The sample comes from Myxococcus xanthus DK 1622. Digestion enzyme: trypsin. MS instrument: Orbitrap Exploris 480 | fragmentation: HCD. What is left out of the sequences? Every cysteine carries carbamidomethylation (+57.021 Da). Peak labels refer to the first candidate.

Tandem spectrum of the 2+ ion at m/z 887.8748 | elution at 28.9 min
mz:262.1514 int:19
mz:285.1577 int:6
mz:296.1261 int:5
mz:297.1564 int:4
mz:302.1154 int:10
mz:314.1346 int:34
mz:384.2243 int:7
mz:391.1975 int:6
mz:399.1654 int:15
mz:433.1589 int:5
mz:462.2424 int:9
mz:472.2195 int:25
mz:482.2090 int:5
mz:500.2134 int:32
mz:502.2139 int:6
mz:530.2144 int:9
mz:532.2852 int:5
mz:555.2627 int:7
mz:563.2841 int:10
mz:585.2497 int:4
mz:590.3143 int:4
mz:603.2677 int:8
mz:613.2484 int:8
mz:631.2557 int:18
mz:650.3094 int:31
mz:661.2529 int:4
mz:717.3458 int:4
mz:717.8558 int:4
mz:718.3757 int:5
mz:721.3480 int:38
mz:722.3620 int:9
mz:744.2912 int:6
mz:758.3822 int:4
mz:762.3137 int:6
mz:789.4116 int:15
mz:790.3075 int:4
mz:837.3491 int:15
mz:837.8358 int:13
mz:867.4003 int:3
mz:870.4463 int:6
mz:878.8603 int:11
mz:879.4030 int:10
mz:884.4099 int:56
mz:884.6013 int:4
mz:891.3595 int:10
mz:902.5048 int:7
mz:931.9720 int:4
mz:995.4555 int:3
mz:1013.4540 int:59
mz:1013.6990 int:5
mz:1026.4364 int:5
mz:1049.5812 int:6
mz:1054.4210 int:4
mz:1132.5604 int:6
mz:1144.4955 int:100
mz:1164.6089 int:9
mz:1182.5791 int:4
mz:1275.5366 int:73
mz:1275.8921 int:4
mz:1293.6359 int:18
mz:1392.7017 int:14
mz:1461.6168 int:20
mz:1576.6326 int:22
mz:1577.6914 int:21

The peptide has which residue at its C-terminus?
Arginine, written R.

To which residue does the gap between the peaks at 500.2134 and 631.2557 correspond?
The spacing of 131.0423 matches methionine (M), whose residue mass is 131.0405.

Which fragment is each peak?
y2 at 262.1514, b3-H2O at 296.1261, int DW at 302.1154, b3 at 314.1346, y3 at 391.1975, int PDW at 399.1654, a4 at 472.2195, b4-H2O at 482.2090, b4 at 500.2134, y5 at 563.2841, b5-H2O at 613.2484, b5 at 631.2557, y6 at 650.3094, y7 at 721.3480, b6-H2O at 744.2912, y14^2+ at 837.3491, precursor-H2O^2+ at 878.8603, y8 at 884.4099, y9 at 1013.4540, y10 at 1144.4955, y11 at 1275.5366, y12 at 1461.6168, y13 at 1576.6326

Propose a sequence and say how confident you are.
TPDWMMEYASTAESR, probability 99%

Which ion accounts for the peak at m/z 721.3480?
m/z 721.3480 is y7: the last 7 residues (ASTAESR), charge 1+.

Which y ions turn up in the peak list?
y2, y3, y5, y6, y7, y8, y9, y10, y11, y12, y13 and y14.